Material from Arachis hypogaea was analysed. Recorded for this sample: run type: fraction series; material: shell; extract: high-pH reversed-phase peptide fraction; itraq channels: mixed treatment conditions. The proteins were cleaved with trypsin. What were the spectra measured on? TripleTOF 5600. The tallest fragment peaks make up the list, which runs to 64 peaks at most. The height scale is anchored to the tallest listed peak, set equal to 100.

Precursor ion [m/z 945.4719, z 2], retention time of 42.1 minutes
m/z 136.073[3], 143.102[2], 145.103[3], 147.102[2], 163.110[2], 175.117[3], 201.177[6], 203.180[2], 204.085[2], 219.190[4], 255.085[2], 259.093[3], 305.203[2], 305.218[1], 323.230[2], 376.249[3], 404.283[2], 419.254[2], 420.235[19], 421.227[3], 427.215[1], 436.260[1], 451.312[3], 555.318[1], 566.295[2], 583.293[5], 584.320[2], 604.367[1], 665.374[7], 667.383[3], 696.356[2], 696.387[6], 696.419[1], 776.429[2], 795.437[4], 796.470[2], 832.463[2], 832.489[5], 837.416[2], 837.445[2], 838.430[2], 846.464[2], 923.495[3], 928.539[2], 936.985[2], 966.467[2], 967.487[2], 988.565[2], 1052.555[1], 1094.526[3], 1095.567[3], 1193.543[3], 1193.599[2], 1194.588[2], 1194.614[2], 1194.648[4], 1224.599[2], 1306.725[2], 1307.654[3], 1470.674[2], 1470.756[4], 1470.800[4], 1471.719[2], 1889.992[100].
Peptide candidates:
1. [iTRAQ8plex]-DYIVQEGDVMLFR via the M+1 peak: 0.90
Formula: C78[13C]7H133N20[15N]O25S
Theoretical neutral mass: 1887.9707 Da
Share of listed intensity explained: 20%
Cleavages seen: 8 of 12
Neutral mass: 1888.929 Da (M+1 peak)
Order not fixed by the main ion series: G7-D8, V9-F12
Assignments: 175.117 -> y1, 665.374 -> y5, 837.416 -> y7, 966.467 -> y8, 1094.526 -> y9, 1193.599 -> y10, 420.235 -> b1, 583.293 -> b2, 696.387 -> b3, 1052.555 -> b6, 1224.599 -> b8, 555.318 -> a2, 136.073 -> Imm-Y